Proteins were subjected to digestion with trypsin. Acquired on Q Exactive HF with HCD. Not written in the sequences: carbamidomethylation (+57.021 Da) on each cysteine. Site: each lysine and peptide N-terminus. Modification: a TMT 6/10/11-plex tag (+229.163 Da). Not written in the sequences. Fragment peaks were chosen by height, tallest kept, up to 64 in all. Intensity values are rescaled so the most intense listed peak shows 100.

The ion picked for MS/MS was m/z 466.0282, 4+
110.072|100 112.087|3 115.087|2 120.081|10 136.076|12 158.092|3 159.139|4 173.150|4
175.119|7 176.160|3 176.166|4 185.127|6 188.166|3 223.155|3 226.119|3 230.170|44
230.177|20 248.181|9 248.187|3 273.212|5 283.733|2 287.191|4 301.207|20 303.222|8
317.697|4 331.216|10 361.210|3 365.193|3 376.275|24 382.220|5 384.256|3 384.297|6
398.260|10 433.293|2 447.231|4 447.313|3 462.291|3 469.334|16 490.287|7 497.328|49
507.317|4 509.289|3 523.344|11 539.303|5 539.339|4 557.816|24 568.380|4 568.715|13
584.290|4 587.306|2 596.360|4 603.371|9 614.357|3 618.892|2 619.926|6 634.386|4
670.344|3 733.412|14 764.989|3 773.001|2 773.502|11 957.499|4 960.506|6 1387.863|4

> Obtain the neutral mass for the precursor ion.
First m/z − 1.00728, then × 4: 1860.084 Da.

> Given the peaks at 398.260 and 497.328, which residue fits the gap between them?
gap=99.068; residue=valine (V); residue mass=99.068

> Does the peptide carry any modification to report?
No, none.

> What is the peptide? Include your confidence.
APVHLPQRPEMK, very high

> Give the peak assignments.
110.072 immonium H
112.087 immonium R-17
226.119 internal-PQ
230.170 cleaved tag
273.212 a1
301.207 b1
317.697 b4^2
376.275 y1
382.220 internal-PQR
398.260 b2
469.334 a3
490.287 y2-17
497.328 b3
507.317 y2
509.289 y6^2
557.816 y7^2
614.357 y8^2
634.386 b4
733.412 y4

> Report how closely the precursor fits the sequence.
m/z (calc) = 466.0275; error = +1.5 ppm.